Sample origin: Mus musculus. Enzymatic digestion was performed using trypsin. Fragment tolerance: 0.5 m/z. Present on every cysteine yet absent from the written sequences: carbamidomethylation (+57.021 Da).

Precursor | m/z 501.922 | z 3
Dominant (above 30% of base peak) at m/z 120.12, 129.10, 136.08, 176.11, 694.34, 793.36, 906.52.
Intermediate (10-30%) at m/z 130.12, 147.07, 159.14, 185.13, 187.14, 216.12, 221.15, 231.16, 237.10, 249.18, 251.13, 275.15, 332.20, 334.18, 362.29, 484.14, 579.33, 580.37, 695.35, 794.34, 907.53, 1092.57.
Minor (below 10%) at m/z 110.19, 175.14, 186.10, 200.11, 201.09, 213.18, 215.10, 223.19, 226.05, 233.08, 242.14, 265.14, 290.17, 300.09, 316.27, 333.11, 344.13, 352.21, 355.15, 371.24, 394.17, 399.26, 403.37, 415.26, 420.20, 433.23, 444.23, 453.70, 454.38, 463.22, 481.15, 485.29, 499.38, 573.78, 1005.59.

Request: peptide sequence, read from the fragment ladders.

With m/z 501.922 and charge 3+, the precursor has a neutral mass of 1502.744 Da.

y fragments, read from the C-terminus, starting with one water and one proton (19.018):
y1 147.07: +128.05 = K/Q
y2 275.15: +128.08 = K/Q
y3 362.29: +87.14 = S
y5 579.33: +217.04 = a gap consistent with C(+57.02) + G
y6 694.34: +115.01 = D
y7 793.36: +99.02 = V
y8 906.52: +113.16 = L/I
y9 1005.59: +99.07 = V
y10 1092.57: +86.98 = S
Mass difference, last y ion to MH+: 411.18 = a gap (residues unknown)

b ions read from the N-terminal end; the starting point is a proton (1.007):
b2 249.18: +248.17 = a gap consistent with F + T, or M(+15.99) + T
b4 499.38: +250.20 = a gap consistent with H + L/I, or S + Y

Between the cleavages of b 249.18 and y 1092.57, by the precursor mass: 163.01 = Y

Together the steps give [248.17 Da]YSVLVD[217.04 Da]S(K/Q)(K/Q), with each open stretch written as its mass. Read L as L or I.

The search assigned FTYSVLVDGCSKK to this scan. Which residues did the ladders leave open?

FT weighs 248.116, for the gap of 248.17.
GC(+57.02) weighs 217.052, for the gap of 217.04.
Total: 1502.744 Da calculated, 1502.744 Da from the precursor.

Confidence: 0.99
Fragment annotation:
  120.12 imm. F
  129.10 y1-H2O
  136.08 imm. Y
  147.07 y1
  221.15 a2
  231.16 b2-H2O
  249.18 b2
  275.15 y2
  290.17 y5^2+
  362.29 y3
  394.17 b3-H2O
  453.70 y8^2+
  463.22 b8^2+
  481.15 b4-H2O
  499.38 b4
  579.33 y5
  694.34 y6
  695.35 y6 iso1
  793.36 y7
  794.34 y7 iso1
  906.52 y8
  907.53 y8 iso1
  1005.59 y9
  1092.57 y10